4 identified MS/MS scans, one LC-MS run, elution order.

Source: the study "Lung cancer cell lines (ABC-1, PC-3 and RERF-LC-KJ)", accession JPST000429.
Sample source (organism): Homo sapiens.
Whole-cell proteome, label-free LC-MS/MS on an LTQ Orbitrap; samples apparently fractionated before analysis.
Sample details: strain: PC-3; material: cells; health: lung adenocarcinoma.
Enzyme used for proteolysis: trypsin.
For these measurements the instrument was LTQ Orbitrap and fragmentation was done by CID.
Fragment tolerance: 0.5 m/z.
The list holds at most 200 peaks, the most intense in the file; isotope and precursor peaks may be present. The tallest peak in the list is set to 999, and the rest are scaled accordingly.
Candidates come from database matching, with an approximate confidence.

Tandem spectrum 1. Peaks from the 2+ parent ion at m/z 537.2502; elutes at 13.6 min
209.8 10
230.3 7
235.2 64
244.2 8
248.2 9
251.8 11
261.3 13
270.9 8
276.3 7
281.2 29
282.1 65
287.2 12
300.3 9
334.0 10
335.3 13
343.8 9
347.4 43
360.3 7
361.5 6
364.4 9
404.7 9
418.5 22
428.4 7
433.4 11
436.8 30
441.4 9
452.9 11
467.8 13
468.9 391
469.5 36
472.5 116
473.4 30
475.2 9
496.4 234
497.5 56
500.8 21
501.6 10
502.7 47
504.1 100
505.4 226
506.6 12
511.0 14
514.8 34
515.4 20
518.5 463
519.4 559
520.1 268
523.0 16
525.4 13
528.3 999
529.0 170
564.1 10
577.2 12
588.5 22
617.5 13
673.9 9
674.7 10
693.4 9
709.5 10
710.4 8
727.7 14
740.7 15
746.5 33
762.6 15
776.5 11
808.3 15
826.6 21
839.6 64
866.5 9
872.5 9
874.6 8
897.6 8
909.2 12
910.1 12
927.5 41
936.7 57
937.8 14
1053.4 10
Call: HPM[+15.9949]DTEVTK
Reliability: 0.99
PTMs: oxidation on M3
Backbone bonds with an ion: 5 of 8
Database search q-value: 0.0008
Protein: AP-2 complex subunit alpha-2 (AP2A2, O94973)
Peak labels:
* 528.3 = prec-18^2+
* 468.9 = y8^2+
* 235.2 = b2
* 839.6 = y7
* 936.7 = y8
* 347.4 = y3
* 927.5 = b8
* 826.6 = b7
* 937.8 = y8 isotope

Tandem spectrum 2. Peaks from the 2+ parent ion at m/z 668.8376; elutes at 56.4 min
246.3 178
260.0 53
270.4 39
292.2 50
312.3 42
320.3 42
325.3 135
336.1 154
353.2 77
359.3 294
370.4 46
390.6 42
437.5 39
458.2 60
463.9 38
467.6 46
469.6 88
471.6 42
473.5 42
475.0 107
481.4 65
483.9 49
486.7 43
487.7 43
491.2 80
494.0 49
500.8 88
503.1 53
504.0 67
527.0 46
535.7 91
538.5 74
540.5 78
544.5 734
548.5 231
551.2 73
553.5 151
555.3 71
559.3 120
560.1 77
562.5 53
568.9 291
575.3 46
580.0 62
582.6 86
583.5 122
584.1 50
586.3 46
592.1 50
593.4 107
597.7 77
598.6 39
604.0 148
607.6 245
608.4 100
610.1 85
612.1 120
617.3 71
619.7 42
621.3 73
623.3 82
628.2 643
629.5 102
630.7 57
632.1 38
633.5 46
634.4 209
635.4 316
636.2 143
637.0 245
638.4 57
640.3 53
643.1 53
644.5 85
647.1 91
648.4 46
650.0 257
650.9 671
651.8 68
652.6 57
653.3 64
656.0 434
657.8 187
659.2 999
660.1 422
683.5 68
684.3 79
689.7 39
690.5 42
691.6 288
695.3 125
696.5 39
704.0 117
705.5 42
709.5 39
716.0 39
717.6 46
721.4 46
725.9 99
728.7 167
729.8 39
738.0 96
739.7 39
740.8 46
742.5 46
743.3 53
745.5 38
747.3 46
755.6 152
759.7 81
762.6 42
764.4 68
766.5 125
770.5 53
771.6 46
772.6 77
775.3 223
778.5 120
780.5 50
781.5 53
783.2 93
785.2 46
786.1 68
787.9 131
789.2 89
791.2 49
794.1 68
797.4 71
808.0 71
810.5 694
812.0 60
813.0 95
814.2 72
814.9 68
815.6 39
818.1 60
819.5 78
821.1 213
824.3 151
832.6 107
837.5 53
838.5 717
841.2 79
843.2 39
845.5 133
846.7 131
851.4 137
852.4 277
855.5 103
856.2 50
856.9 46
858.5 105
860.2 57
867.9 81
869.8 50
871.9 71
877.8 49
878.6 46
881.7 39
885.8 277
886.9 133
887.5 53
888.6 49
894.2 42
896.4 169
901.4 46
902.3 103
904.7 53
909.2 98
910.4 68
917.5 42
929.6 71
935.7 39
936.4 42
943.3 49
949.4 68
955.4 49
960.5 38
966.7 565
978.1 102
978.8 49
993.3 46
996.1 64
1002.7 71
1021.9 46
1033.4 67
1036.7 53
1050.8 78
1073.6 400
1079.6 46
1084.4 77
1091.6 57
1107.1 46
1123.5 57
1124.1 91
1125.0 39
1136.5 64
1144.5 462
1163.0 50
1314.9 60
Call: EAGLQM[+15.9949]FGQLAR
Reliability: 0.99
PTMs: oxidation on M6
Backbone bonds with an ion: 7 of 11
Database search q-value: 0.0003
Protein: Ubiquitin conjugation factor E4 A (UBE4A, Q14139)
Peak labels:
* 544.5 = y5
* 838.5 = y7
* 966.7 = y8
* 1073.6 = b10-18
* 359.3 = y3
* 568.9 = y10^2+
* 691.6 = y6
* 246.3 = y2
* 832.6 = b8-18
* 481.4 = b5-18
* 1091.6 = b10
* 960.5 = b9-18

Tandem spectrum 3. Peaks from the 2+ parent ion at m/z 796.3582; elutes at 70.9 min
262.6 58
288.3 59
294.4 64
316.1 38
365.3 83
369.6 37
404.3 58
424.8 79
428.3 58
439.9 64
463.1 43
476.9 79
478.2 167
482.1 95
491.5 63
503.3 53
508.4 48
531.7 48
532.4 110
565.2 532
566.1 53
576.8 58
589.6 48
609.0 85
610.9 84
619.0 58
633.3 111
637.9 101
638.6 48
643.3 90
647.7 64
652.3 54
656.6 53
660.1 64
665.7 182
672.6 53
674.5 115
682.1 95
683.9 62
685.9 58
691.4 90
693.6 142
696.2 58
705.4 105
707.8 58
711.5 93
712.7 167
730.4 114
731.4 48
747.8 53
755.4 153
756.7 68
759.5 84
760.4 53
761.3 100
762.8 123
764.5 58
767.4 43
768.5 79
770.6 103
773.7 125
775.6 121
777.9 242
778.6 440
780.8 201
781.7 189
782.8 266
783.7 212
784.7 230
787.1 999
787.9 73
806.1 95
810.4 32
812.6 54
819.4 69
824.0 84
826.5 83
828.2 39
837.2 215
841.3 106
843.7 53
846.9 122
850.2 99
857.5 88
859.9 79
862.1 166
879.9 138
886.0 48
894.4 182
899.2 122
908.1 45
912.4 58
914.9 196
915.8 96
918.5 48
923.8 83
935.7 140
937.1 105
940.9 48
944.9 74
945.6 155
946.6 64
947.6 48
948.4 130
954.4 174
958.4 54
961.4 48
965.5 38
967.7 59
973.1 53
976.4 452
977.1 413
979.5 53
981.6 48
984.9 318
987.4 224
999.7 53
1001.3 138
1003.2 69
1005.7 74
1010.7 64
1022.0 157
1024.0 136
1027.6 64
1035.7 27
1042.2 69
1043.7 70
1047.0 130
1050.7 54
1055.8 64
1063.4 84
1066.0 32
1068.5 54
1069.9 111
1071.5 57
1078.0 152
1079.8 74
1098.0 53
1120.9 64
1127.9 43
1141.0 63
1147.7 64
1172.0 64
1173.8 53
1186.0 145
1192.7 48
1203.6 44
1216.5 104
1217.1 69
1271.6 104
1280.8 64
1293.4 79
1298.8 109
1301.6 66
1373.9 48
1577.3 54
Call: DFLDM[+15.9949]NFQSLAM[+15.9949]K
Reliability: 0.99
PTMs: oxidation on M5 and oxidation on M12
Backbone bonds with an ion: 6 of 12
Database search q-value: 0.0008
Protein: RelA-associated inhibitor (PPP1R13L, Q8WUF5)
Peak labels:
* 787.1 = prec-18^2+
* 565.2 = y5
* 954.4 = y8
* 478.2 = y4
* 899.2 = b7
* 1216.5 = y10
* 609.0 = y10^2+
* 365.3 = y3
* 566.1 = y5 isotope
* 463.1 = a4

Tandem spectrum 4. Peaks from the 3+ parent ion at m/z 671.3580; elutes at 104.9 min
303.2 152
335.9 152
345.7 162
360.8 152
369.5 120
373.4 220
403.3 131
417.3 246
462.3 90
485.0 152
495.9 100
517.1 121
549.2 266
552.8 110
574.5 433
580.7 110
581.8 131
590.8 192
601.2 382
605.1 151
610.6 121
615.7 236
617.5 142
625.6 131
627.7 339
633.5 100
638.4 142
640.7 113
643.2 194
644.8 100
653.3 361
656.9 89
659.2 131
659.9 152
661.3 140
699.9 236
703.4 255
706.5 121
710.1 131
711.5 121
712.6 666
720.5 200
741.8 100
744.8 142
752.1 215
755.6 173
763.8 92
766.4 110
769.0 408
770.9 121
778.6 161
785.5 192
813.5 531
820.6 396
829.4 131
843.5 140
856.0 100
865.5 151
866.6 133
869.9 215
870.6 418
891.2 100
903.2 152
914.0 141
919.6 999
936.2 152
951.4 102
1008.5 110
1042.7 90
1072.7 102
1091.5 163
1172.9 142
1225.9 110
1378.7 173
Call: VDYVLFQAATAIM[+15.9949]EAVVR
Reliability: 0.90
PTMs: oxidation on M13
Backbone bonds with an ion: 6 of 17
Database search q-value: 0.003
Protein: Exportin-4 (XPO4, Q9C0E2)
Peak labels:
* 919.6 = b17^2+
* 574.5 = y11^2+
* 820.6 = b15^2+
* 417.3 = y7^2+
* 373.4 = y3
* 869.9 = b16^2+
* 720.5 = y6
* 865.5 = b7